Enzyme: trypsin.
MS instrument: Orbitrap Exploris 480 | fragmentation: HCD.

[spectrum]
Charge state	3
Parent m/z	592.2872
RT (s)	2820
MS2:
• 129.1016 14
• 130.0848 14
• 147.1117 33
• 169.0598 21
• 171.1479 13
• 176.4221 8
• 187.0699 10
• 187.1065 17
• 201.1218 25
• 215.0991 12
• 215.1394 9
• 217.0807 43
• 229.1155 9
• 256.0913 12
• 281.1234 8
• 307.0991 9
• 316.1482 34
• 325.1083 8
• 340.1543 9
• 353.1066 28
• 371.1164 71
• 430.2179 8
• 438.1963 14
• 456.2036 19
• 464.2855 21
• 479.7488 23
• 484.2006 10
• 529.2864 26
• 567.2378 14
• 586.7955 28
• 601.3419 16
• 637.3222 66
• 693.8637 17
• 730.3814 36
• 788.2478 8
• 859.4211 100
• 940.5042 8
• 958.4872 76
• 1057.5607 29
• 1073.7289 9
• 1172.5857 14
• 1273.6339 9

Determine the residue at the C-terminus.
Lysine, symbol K.

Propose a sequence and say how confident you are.
1) EGSDITDVVEEHFGIK (prob. 99%)

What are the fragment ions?
129.1016 = y(1)-H2O+, 130.0848 = y(1)-NH3+, 147.1117 = y(1)+, 169.0598 = b(2)-H2O+, 187.0699 = b(2)+, 187.1065 = int DV-CO, 201.1218 = int DI-CO, 215.0991 = int DV, 215.1394 = int IT, 217.0807 = int TD, 229.1155 = int DI, 256.0913 = b(3)-H2O+, 316.1482 = int SDI, 371.1164 = b(4)-H2O+, 430.2179 = y(7)++, 464.2855 = y(4)+, 479.7488 = y(8)++, 484.2006 = b(5)-H2O+, 529.2864 = y(9)++, 586.7955 = y(10)++, 601.3419 = y(5)+, 637.3222 = y(11)++, 693.8637 = y(12)++, 730.3814 = y(6)+, 859.4211 = y(7)+, 958.4872 = y(8)+, 1057.5607 = y(9)+, 1172.5857 = y(10)+, 1273.6339 = y(11)+

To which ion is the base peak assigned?
It is y(7)+ at m/z 859.4211: the last 7 residues (EEHFGIK), charge 1+.

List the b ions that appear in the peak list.
b2.

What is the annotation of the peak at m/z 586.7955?
The annotation at m/z 586.7955 is y(10)++, which stands for the last 10 residues (DVVEEHFGIK), charge 2+.

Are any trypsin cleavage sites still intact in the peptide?
Missed sites: 0.